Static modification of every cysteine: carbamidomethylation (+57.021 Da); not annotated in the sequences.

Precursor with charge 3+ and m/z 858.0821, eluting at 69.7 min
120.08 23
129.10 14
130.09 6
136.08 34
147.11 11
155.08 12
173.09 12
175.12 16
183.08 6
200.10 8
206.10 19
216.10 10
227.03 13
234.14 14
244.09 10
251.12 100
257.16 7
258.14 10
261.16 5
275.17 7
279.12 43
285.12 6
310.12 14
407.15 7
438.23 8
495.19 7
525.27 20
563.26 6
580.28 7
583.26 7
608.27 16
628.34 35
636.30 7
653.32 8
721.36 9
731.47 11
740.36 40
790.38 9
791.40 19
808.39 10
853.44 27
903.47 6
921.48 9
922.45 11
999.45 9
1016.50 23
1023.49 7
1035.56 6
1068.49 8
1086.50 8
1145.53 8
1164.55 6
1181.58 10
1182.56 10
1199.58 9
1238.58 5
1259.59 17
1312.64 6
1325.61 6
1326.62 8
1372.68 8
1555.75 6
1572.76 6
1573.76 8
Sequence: MFLGDNAHLSIINEYLSQSYQK picked at isotope +1
Confidence in the match: likely
Peak labels: a2+ = 251.12, b2+ = 279.12, y6+ = 740.36, imm Y = 136.08, y7+ = 853.44, y8+ = 1016.50, imm F = 120.08, y4+ = 525.27, y10+ = 1259.59, y1-H2O+ = 129.10, y1+ = 147.11, int(SQ) = 216.10, b11-NH3+ = 1182.56, b11-H2O+ = 1181.58, y2-NH3+ = 258.14, int(NE) = 244.09, b11+ = 1199.58, b10+ = 1086.50, y3+ = 438.23, b10-H2O+ = 1068.49, y5+ = 653.32, y2-H2O+ = 257.16, y5-NH3+ = 636.30, y2+ = 275.17, int(NEY) = 407.15, b14+ = 1555.75, y1-NH3+ = 130.09, int(FL) = 261.16

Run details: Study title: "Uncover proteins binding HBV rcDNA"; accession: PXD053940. The origin of the sample is Homo sapiens. The peptides result from digestion with trypsin. Acquired on Orbitrap Exploris 480 with HCD.